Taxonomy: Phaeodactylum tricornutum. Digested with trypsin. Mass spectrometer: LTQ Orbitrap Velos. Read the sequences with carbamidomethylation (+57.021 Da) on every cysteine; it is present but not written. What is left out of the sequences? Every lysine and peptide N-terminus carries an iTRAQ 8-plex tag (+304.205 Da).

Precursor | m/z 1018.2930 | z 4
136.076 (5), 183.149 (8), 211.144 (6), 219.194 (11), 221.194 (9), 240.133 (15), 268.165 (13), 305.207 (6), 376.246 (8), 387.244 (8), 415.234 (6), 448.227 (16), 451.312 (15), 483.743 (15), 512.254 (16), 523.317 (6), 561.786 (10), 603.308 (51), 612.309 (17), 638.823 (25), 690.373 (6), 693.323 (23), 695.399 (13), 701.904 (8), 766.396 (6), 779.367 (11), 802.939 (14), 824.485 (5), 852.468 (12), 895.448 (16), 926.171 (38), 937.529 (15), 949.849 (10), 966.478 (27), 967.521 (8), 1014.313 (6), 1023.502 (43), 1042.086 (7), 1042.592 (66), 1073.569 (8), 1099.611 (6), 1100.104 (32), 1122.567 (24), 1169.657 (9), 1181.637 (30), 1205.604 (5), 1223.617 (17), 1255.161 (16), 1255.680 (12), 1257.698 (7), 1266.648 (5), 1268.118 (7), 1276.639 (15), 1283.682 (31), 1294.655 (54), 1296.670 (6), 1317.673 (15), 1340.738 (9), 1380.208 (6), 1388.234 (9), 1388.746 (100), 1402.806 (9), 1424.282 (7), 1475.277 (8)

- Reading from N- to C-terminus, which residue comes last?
  K (lysine).

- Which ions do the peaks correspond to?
  451.312 y(1) +K
1402.806 y(7)
701.904 y(7)²⁺
802.939 y(9)²⁺ +SD
852.468 y(10)²⁺ +V
937.529 y(12)²⁺ +GL
1042.592 y(14)²⁺ +PL
695.399 y(14)³⁺
1100.104 y(15)²⁺ +D
1181.637 y(16)²⁺ +Y
1255.161 y(17)²⁺ +F
1283.682 y(18)²⁺ +G
1388.746 y(20)²⁺ +PL
926.171 y(20)³⁺
1424.282 y(21)²⁺ +A
949.849 y(21)³⁺
376.246 b(1) +A
523.317 b(2) +F
766.396 b(4) +EN
895.448 b(5) +E
966.478 b(6) +A
1023.502 b(7) +G
1122.567 b(8) +V
1223.617 b(9) +T
1294.655 b(10) +A
1205.604 b(9)-H2O
1276.639 b(10)-H2O
183.149 internal-PL-CO
211.144 internal-PL
268.165 internal-PLG
415.234 internal-PLGF
693.323 internal-PLGFYD
136.076 imm(Y)

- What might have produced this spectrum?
  AFENEAGVTAPLGFYDPLGLVSDGDEAKFK
Confidence in the match: 99%

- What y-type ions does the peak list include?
  y1, y7, y9, y10, y12, y14, y15, y16, y17, y18, y20 and y21.

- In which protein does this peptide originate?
  Protein fucoxanthin chlorophyll a/c protein (PTTT1_LOCUS16897, A0A8J9S4P9), residues 34 to 63.

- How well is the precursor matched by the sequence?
  Compared with the calculated m/z (1018.2936), the error amounts to -0.6 ppm.

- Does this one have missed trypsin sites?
  1 missed, following K28.